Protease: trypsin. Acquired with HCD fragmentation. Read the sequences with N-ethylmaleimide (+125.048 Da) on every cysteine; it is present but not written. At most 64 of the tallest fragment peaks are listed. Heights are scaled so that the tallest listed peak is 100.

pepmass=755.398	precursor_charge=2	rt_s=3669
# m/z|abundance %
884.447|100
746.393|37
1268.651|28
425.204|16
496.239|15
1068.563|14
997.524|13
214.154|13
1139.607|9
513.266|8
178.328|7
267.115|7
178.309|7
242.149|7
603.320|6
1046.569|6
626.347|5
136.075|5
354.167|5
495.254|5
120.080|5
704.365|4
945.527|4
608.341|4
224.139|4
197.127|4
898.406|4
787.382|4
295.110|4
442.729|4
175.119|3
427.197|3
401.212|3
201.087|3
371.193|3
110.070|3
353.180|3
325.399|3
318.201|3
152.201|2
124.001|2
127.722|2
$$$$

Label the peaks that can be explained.
175.119  y1 +R
401.212  y3 +PE
787.382  y7
884.447  y8 +P
442.729  y8++
997.524  y9 +L
1068.563  y10 +A
1139.607  y11 +A
1268.651  y12 +E
242.149  b2 +QI
371.193  b3 +E
513.266  b5 +AA
626.347  b6 +L
224.139  b2-H2O
353.180  b3-H2O
354.167  b3-NH3
425.204  b4-NH3
495.254  b5-H2O
496.239  b5-NH3
608.341  b6-H2O
214.154  a2
746.393  prec-H2O++
201.087  internal EA

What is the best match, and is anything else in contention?
QIEAALPGLSEPER
Confidence: almost certain
Other possibilities: none

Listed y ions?
y1, y3, y7, y8, y9, y10, y11 and y12.